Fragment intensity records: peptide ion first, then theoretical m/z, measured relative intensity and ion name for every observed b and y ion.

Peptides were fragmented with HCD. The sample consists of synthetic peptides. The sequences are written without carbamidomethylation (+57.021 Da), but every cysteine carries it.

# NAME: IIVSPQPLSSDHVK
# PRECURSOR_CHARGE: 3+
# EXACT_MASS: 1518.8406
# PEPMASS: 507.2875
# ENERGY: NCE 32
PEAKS
• mass=147.113 abundance=8 assignment=y1
• mass=227.175 abundance=42 assignment=b2
• mass=246.181 abundance=4 assignment=y2
• mass=326.244 abundance=7 assignment=b3
• mass=336.669 abundance=1 assignment=y6(2+)
• mass=383.240 abundance=14 assignment=y3
• mass=413.276 abundance=17 assignment=b4
• mass=441.738 abundance=19 assignment=y8(2+)
• mass=505.767 abundance=1 assignment=y9(2+)
• mass=510.329 abundance=2 assignment=b5
• mass=554.293 abundance=36 assignment=y10(2+)
• mass=585.299 abundance=8 assignment=y5
• mass=597.809 abundance=13 assignment=y11(2+)
• mass=638.387 abundance=10 assignment=b6
• mass=647.344 abundance=1 assignment=y12(2+)
• mass=672.331 abundance=36 assignment=y6
• mass=785.415 abundance=9 assignment=y7
• mass=882.468 abundance=100 assignment=y8
• mass=1010.527 abundance=2 assignment=y9
• mass=1107.579 abundance=6 assignment=y10
• mass=1194.611 abundance=2 assignment=y11

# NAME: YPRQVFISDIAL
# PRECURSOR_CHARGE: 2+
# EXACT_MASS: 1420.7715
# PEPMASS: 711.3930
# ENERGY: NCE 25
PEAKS
• mass=132.102 abundance=3 assignment=y1
• mass=203.139 abundance=17 assignment=y2
• mass=316.223 abundance=2 assignment=y3
• mass=396.214 abundance=2 assignment=b6(2+)
• mass=452.756 abundance=5 assignment=b7(2+)
• mass=496.272 abundance=2 assignment=b8(2+)
• mass=518.282 abundance=3 assignment=y5
• mass=545.283 abundance=6 assignment=b4
• mass=553.785 abundance=100 assignment=b9(2+)
• mass=610.327 abundance=31 assignment=b10(2+)
• mass=631.366 abundance=1 assignment=y6
• mass=644.352 abundance=6 assignment=b5
• mass=645.846 abundance=23 assignment=b11(2+)
• mass=791.420 abundance=8 assignment=b6
• mass=904.504 abundance=16 assignment=b7
• mass=991.536 abundance=4 assignment=b8
• mass=1106.563 abundance=35 assignment=b9
• mass=1219.647 abundance=14 assignment=b10
• mass=1290.684 abundance=3 assignment=b11

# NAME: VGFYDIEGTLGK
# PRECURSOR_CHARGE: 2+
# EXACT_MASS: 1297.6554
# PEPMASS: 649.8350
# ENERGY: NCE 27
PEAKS
• mass=147.113 abundance=3 assignment=y1
• mass=157.097 abundance=20 assignment=b2
• mass=204.134 abundance=19 assignment=y2
• mass=304.166 abundance=50 assignment=b3
• mass=317.218 abundance=11 assignment=y3
• mass=418.266 abundance=5 assignment=y4
• mass=467.229 abundance=6 assignment=b4
• mass=475.287 abundance=30 assignment=y5
• mass=498.256 abundance=10 assignment=y9(2+)
• mass=571.790 abundance=33 assignment=y10(2+)
• mass=582.256 abundance=13 assignment=b5
• mass=600.301 abundance=3 assignment=y11(2+)
• mass=604.330 abundance=46 assignment=y6
• mass=695.340 abundance=4 assignment=b6
• mass=717.414 abundance=37 assignment=y7
• mass=824.383 abundance=3 assignment=b7
• mass=832.441 abundance=100 assignment=y8
• mass=995.504 abundance=92 assignment=y9
• mass=1142.573 abundance=19 assignment=y10
• mass=1199.594 abundance=51 assignment=y11

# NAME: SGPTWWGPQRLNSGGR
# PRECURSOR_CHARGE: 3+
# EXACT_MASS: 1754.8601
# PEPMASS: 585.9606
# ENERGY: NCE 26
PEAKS
• mass=145.061 abundance=2 assignment=b2
• mass=242.114 abundance=1 assignment=b3
• mass=343.161 abundance=4 assignment=b4
• mass=380.215 abundance=1 assignment=y7(2+)
• mass=490.237 abundance=1 assignment=y5
• mass=492.770 abundance=13 assignment=y9(2+)
• mass=521.281 abundance=60 assignment=y10(2+)
• mass=529.241 abundance=6 assignment=b5
• mass=577.281 abundance=1 assignment=b10(2+)
• mass=603.321 abundance=1 assignment=y6
• mass=614.321 abundance=100 assignment=y11(2+)
• mass=707.360 abundance=46 assignment=y12(2+)
• mass=715.320 abundance=3 assignment=b6
• mass=757.884 abundance=23 assignment=y13(2+)
• mass=762.871 abundance=7 assignment=b14(2+)
• mass=806.411 abundance=11 assignment=y14(2+)
• mass=834.921 abundance=2 assignment=y15(2+)

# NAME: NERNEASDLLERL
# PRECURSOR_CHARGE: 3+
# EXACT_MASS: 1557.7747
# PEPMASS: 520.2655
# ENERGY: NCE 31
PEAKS
• mass=132.102 abundance=3 assignment=y1
• mass=244.093 abundance=7 assignment=b2
• mass=265.668 abundance=5 assignment=y4(2+)
• mass=288.203 abundance=11 assignment=y2
• mass=322.143 abundance=17 assignment=b5(2+)
• mass=322.211 abundance=7 assignment=y5(2+)
• mass=357.662 abundance=12 assignment=b6(2+)
• mass=400.194 abundance=3 assignment=b3
• mass=401.178 abundance=5 assignment=b7(2+)
• mass=417.246 abundance=62 assignment=y3
• mass=458.691 abundance=13 assignment=b8(2+)
• mass=514.237 abundance=6 assignment=b4
• mass=515.233 abundance=3 assignment=b9(2+)
• mass=530.330 abundance=100 assignment=y4
• mass=643.279 abundance=30 assignment=b5
• mass=643.414 abundance=37 assignment=y5
• mass=658.352 abundance=10 assignment=y11(2+)
• mass=714.317 abundance=20 assignment=b6
• mass=722.873 abundance=6 assignment=y12(2+)
• mass=758.441 abundance=31 assignment=y6
• mass=801.349 abundance=8 assignment=b7
• mass=845.473 abundance=40 assignment=y7
• mass=916.375 abundance=44 assignment=b8
• mass=1029.460 abundance=10 assignment=b9

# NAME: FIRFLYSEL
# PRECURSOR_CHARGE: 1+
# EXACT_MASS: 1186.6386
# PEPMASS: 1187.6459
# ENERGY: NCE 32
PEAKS
• mass=261.160 abundance=50 assignment=b2
• mass=417.261 abundance=91 assignment=b3
• mass=511.240 abundance=12 assignment=y4
• mass=564.329 abundance=20 assignment=b4
• mass=677.413 abundance=21 assignment=b5
• mass=840.477 abundance=30 assignment=b6
• mass=927.493 abundance=33 assignment=y7
• mass=1040.578 abundance=12 assignment=y8
• mass=1056.551 abundance=100 assignment=b8